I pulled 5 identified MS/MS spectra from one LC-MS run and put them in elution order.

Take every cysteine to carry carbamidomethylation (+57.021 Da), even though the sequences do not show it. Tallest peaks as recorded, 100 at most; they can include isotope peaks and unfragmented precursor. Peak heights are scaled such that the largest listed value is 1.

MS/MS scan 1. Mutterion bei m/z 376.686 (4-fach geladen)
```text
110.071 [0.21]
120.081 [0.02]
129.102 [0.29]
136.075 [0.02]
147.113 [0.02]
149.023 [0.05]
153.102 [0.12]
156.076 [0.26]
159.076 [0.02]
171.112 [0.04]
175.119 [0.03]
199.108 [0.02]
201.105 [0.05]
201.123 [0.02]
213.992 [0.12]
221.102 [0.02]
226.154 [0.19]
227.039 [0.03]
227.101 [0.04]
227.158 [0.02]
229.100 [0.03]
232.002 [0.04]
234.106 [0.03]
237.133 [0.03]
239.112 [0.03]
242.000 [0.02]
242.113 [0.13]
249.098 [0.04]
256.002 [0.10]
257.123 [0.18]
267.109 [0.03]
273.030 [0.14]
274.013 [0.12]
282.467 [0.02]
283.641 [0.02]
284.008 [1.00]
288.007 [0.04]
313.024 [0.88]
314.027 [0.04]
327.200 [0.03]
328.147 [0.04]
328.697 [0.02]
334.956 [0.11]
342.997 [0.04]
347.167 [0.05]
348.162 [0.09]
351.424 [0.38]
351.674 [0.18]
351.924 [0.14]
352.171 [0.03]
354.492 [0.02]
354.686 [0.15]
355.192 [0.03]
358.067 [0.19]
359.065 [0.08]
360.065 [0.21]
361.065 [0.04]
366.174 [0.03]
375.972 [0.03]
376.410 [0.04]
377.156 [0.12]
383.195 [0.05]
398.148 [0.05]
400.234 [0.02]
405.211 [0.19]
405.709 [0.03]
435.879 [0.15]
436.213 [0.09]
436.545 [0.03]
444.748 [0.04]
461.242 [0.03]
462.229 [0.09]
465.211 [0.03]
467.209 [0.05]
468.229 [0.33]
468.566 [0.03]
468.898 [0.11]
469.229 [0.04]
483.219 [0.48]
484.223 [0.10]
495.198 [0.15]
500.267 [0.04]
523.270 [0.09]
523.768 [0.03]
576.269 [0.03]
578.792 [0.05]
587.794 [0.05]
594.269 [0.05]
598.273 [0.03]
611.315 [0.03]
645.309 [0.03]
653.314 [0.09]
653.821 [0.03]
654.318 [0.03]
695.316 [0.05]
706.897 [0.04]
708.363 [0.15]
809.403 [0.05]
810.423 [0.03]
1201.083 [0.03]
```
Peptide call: TPMEHVTPKPETH
Match confidence: confident, 99%
Fragment matches: 156.076 = y1; 257.123 = y2; 483.219 = y4; 242.113 = y4(2+); 611.315 = y5; 708.363 = y6; 354.686 = y6(2+); 405.211 = y7(2+); 523.270 = y9(2+); 587.794 = y10(2+); 653.314 = y11(2+); 435.879 = y11(3+); 468.229 = y12(3+); 351.424 = y12(4+); 199.108 = b2; 695.316 = b6; 348.162 = b6(2+); 239.112 = y2-18; 465.211 = y4-18; 578.792 = y10-18(2+); 171.112 = a2; 327.200 = int(TPK); 328.147 = int(PET); 366.174 = int(EHV); 398.148 = int(MEH); 495.198 = int(PMEH); 594.269 = int(PMEHV); 110.071 = immonium H; 351.674 = y12(4+) isotope; 351.924 = y12(4+) 2nd isotope; 352.171 = y12(4+) 3rd isotope; 355.192 = y6(2+) isotope; 405.709 = y7(2+) isotope; 436.213 = y11(3+) isotope; 436.545 = y11(3+) 2nd isotope; 468.566 = y12(3+) isotope; 484.223 = y4 isotope; 523.768 = y9(2+) isotope; 653.821 = y11(2+) isotope; 654.318 = y11(2+) 2nd isotope

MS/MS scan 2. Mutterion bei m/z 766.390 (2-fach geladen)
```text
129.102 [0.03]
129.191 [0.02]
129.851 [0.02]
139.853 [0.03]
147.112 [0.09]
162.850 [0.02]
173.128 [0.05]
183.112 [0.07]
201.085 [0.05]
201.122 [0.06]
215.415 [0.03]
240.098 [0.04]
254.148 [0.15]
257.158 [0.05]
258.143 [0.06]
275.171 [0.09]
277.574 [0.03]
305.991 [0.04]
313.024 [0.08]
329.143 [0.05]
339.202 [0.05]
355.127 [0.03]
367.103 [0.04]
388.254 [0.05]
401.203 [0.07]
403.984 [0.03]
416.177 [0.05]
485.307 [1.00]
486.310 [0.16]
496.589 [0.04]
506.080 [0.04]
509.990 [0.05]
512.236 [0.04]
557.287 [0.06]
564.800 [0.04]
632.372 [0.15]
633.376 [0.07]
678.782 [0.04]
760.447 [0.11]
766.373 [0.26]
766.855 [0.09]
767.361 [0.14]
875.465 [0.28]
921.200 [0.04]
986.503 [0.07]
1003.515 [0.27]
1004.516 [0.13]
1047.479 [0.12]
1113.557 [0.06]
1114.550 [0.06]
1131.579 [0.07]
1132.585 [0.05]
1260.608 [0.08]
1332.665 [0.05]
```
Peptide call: LSAEQQDQFPLQK
Match confidence: confident, 99%
Fragment matches: 147.112 = y1; 275.171 = y2; 388.254 = y3; 485.307 = y4; 632.372 = y5; 760.447 = y6; 875.465 = y7; 1003.515 = y8; 1131.579 = y9; 1260.608 = y10; 201.122 = b2; 401.203 = b4; 1047.479 = b9; 129.102 = y1-18; 257.158 = y2-18; 258.143 = y2-17; 986.503 = y8-17; 1113.557 = y9-18; 557.287 = y9-18(2+); 183.112 = b2-18; 254.148 = b3-18; 512.236 = b5-17; 173.128 = a2; 201.085 = int(AE); 329.143 = int(AEQ); 339.202 = int(PLQ); 416.177 = int(SAEQ); 486.310 = y4 isotope; 633.376 = y5 isotope; 1004.516 = y8 isotope; 1132.585 = y9 isotope

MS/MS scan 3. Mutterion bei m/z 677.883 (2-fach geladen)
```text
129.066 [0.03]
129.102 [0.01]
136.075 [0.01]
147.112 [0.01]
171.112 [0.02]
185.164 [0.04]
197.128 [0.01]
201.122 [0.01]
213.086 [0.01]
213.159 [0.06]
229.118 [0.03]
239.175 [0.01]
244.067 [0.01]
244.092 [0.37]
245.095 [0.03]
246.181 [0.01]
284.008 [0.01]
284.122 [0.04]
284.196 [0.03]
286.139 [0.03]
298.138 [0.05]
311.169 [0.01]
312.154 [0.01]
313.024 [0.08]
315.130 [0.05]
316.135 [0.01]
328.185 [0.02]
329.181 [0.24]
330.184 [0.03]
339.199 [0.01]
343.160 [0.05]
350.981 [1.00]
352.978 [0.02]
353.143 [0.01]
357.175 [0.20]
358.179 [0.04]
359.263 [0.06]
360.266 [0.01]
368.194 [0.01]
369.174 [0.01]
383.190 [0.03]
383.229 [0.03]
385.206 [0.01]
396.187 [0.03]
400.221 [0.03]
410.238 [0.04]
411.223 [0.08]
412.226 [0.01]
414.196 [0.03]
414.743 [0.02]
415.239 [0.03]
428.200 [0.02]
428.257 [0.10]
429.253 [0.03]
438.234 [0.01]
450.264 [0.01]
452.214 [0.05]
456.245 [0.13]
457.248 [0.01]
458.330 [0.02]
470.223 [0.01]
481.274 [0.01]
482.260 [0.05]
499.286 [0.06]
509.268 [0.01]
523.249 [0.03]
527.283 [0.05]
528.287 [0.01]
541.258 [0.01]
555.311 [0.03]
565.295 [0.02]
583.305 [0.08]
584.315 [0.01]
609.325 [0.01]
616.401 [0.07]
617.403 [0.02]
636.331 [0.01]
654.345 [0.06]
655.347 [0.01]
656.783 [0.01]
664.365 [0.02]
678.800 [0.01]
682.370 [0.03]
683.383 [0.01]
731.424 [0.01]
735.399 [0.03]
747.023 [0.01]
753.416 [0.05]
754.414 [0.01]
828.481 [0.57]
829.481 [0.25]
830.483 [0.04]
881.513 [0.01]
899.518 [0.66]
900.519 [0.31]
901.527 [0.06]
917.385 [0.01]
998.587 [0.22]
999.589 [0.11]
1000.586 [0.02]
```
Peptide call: AGDLVAPDASVLVK
Match confidence: confident, 99%
Fragment matches: 147.112 = y1; 246.181 = y2; 359.263 = y3; 458.330 = y4; 616.401 = y6; 731.424 = y7; 828.481 = y8; 414.743 = y8(2+); 899.518 = y9; 450.264 = y9(2+); 998.587 = y10; 129.066 = b2; 244.092 = b3; 357.175 = b4; 456.245 = b5; 527.283 = b6; 129.102 = y1-18; 881.513 = y9-18; 438.234 = b5-18; 509.268 = b6-18; 329.181 = a4; 499.286 = a6; 171.112 = int(VA); 185.164 = int(LV-28); 201.122 = int(DL-28); 213.086 = int(PD); 213.159 = int(LV); 229.118 = int(DL); 284.122 = int(APD); 284.196 = int(LVA); 286.139 = int(GDL); 328.185 = int(DLV); 383.190 = int(VAPD); 385.206 = int(GDLV); 470.223 = int(PDASV); 583.305 = int(PDASVL); 245.095 = b3 isotope; 330.184 = a4 isotope; 358.179 = b4 isotope; 360.266 = y3 isotope; 457.248 = b5 isotope; 528.287 = b6 isotope; 617.403 = y6 isotope; 829.481 = y8 isotope; 830.483 = y8 2nd isotope; 900.519 = y9 isotope; 901.527 = y9 2nd isotope; 999.589 = y10 isotope; 1000.586 = y10 2nd isotope

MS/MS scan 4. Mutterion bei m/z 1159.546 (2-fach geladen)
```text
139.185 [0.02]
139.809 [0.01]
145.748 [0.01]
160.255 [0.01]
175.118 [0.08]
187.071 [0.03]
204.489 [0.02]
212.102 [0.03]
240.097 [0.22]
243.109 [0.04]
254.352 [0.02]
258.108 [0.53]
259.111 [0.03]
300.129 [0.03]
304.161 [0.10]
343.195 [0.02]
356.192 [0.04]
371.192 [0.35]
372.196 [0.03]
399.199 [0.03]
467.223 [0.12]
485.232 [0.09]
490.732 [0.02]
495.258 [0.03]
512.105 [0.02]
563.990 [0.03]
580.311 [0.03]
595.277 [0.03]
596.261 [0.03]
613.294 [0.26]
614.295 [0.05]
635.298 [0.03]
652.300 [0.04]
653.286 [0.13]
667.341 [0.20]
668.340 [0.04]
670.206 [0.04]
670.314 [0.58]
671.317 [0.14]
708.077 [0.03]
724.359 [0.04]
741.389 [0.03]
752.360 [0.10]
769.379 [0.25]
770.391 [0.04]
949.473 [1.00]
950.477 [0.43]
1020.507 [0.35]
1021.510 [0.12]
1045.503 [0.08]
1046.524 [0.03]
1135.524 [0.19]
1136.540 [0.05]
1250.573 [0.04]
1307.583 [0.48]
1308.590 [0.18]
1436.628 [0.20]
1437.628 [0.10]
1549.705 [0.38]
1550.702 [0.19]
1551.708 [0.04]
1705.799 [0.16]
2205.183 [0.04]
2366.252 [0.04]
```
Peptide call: [+42.0106]-GSALNQGVLEGDDAPGQSLYER
Match confidence: confident, 99%
Fragment matches: 175.118 = y1; 304.161 = y2; 467.223 = y3; 580.311 = y4; 667.341 = y5; 949.473 = y8; 1020.507 = y9; 1135.524 = y10; 1250.573 = y11; 1307.583 = y12; 1436.628 = y13; 1549.705 = y14; 1705.799 = y16; 187.071 = b2; 258.108 = b3; 371.192 = b4; 485.232 = b5; 613.294 = b6; 670.314 = b7; 769.379 = b8; 240.097 = b3-18; 595.277 = b6-18; 596.261 = b6-17; 652.300 = b7-18; 653.286 = b7-17; 752.360 = b8-17; 343.195 = a4; 741.389 = a8; 243.109 = int(NQ); 300.129 = int(NQG); 356.192 = int(LNQ); 399.199 = int(NQGV); 259.111 = b3 isotope; 372.196 = b4 isotope; 614.295 = b6 isotope; 668.340 = y5 isotope; 671.317 = b7 isotope; 950.477 = y8 isotope; 1021.510 = y9 isotope; 1308.590 = y12 isotope; 1437.628 = y13 isotope; 1550.702 = y14 isotope; 1551.708 = y14 2nd isotope

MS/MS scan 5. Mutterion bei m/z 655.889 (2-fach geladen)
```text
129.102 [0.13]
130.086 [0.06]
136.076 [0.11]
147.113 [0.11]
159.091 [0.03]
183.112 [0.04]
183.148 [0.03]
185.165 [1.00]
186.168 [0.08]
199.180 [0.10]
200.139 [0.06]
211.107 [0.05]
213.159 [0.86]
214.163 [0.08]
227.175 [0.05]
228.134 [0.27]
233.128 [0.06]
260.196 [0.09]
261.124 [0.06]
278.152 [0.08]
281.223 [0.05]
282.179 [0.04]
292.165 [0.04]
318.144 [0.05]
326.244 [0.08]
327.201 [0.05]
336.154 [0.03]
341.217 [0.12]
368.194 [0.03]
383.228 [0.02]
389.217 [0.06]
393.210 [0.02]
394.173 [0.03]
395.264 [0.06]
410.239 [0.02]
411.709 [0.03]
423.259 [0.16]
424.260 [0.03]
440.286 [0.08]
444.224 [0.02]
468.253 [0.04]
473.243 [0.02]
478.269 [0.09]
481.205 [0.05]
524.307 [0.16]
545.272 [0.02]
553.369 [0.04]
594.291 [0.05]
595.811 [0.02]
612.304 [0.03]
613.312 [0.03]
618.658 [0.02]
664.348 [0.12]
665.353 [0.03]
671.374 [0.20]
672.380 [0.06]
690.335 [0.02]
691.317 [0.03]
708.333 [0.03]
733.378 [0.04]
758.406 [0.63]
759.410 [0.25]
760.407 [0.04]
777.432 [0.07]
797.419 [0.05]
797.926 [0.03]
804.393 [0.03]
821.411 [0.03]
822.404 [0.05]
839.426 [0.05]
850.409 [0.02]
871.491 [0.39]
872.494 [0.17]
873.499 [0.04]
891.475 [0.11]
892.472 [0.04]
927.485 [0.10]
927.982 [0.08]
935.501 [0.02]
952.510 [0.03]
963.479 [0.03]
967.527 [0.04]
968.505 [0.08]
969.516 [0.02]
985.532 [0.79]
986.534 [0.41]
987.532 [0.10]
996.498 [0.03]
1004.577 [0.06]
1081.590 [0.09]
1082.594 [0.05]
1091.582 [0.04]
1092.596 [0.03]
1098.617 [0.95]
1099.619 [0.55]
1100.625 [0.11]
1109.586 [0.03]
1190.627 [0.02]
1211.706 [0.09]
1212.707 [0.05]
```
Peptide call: VLLNLSFTYLK
Match confidence: confident, 99%
Fragment matches: 147.113 = y1; 260.196 = y2; 423.259 = y3; 524.307 = y4; 671.374 = y5; 758.406 = y6; 871.491 = y7; 985.532 = y8; 1098.617 = y9; 1211.706 = y10; 213.159 = b2; 326.244 = b3; 440.286 = b4; 553.369 = b5; 129.102 = y1-18; 130.086 = y1-17; 967.527 = y8-18; 968.505 = y8-17; 1081.590 = y9-17; 185.165 = a2; 199.180 = int(LL-28); 200.139 = int(LN-28); 227.175 = int(LL); 228.134 = int(LN); 318.144 = int(SFT-18); 336.154 = int(SFT); 341.217 = int(LLN); 136.076 = immonium Y; 186.168 = a2 isotope; 214.163 = b2 isotope; 424.260 = y3 isotope; 672.380 = y5 isotope; 759.410 = y6 isotope; 760.407 = y6 2nd isotope; 872.494 = y7 isotope; 873.499 = y7 2nd isotope; 969.516 = y8-17 isotope; 986.534 = y8 isotope; 987.532 = y8 2nd isotope; 1082.594 = y9-17 isotope; 1099.619 = y9 isotope; 1100.625 = y9 2nd isotope; 1212.707 = y10 isotope

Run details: Sample origin: Homo sapiens. For these spectra the fragmentation method was HCD.